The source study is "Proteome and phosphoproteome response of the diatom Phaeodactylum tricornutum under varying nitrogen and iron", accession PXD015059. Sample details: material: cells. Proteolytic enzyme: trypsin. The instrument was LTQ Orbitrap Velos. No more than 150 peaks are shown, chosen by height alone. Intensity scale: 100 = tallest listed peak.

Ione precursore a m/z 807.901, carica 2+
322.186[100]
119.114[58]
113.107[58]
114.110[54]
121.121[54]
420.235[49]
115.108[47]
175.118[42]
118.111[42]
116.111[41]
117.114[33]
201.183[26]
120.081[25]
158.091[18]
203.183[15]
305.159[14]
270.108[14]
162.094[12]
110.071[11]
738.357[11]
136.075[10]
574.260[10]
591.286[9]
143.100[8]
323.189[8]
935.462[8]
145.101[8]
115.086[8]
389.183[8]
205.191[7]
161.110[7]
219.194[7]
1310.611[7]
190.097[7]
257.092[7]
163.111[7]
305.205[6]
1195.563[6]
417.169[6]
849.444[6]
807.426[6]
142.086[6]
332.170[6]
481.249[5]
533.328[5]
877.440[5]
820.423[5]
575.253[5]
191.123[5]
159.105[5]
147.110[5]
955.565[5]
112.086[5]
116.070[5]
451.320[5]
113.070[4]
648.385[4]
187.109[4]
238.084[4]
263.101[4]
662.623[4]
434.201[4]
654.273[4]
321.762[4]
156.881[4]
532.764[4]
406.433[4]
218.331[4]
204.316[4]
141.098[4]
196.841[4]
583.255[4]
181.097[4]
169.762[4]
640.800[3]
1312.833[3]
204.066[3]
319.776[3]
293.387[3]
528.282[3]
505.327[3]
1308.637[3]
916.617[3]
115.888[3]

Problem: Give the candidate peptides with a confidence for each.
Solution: (+304.21)-DITGGEFPGDFR (prob. 0.99)

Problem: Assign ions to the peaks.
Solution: 112.086 -> immonium R-NH3 | 113.107 -> reporter ion | 114.110 -> reporter ion | 115.108 -> reporter ion | 116.111 -> reporter ion | 117.114 -> reporter ion | 118.111 -> reporter ion | 119.114 -> reporter ion | 121.121 -> reporter ion | 158.091 -> y(1)-NH3 | 175.118 -> y(1) | 263.101 -> DF internal | 270.108 -> PGD internal | 305.159 -> y(2)-NH3 | 322.186 -> y(2) | 323.189 -> y(2) isotope | 420.235 -> b(1) | 434.201 -> y(7)^2+ | 505.327 -> a(2) | 533.328 -> b(2) | 574.260 -> y(5)-NH3 | 591.286 -> y(5) | 738.357 -> y(6) | 877.440 -> b(6) | 1195.563 -> y(11)

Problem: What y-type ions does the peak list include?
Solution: y1, y2, y5, y6, y7 and y11.

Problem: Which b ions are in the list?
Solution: b1, b2 and b6.